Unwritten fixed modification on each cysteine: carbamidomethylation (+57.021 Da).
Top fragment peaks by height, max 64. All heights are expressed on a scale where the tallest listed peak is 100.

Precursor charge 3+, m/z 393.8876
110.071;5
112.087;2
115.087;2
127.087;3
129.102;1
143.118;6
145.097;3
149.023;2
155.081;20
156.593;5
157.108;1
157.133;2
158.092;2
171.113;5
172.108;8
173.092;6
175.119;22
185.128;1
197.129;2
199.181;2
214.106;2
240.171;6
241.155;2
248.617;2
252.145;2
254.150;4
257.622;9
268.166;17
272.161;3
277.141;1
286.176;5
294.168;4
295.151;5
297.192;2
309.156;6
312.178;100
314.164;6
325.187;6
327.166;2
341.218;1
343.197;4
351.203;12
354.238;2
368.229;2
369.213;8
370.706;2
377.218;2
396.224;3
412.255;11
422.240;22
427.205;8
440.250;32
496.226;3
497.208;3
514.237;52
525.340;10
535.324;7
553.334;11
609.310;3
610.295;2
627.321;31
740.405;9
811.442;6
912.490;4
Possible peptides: {"PGLTALLSDHR": 0.99}
Monoisotopic mass: 1178.6408 Da | Mass error: +0.2 ppm | Bonds covered: 9 of 10 | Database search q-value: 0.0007 | Protein match: Hemopexin (Hpx, Q91X72) | Protein's organism: Mus musculus | Observed mass: 1178.641 Da
Matched peaks: y1 at 175.119, y2 at 312.178, y2²⁺ at 156.593, y3 at 427.205, y3²⁺ at 214.106, y4 at 514.237, y4²⁺ at 257.622, y5 at 627.321, y5²⁺ at 314.164, y6 at 740.405, y6²⁺ at 370.706, y7 at 811.442, y8 at 912.490, b2 at 155.081, b3 at 268.166, b4 at 369.213, b5 at 440.250, b6 at 553.334, y1-H2O at 157.108, y1-NH3 at 158.092, y2-H2O at 294.168, y2-NH3 at 295.151, y4-H2O at 496.226, y4-NH3 at 497.208, y4-H2O²⁺ at 248.617, y5-H2O at 609.310, y5-NH3 at 610.295, b4-H2O at 351.203, b5-H2O at 422.240, b6-H2O at 535.324, a2 at 127.087, a3 at 240.171, a4 at 341.218, a5 at 412.255, a6 at 525.340, internal GL-CO at 143.118, internal TA-CO at 145.097, internal AL-CO at 157.133, internal GL at 171.113, internal TA at 173.092, internal AL at 185.128, internal GLT-H2O at 254.150, internal GLT at 272.161, internal LTA at 286.176, internal GLTA at 343.197, imm(H) at 110.071, imm(R-NH3) at 112.087

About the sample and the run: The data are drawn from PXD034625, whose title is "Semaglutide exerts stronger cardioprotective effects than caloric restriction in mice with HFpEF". Sample organism: Mus musculus. Conditions of this sample: material: blood plasma. The peptides result from digestion with trypsin. Fragmentation used: HCD.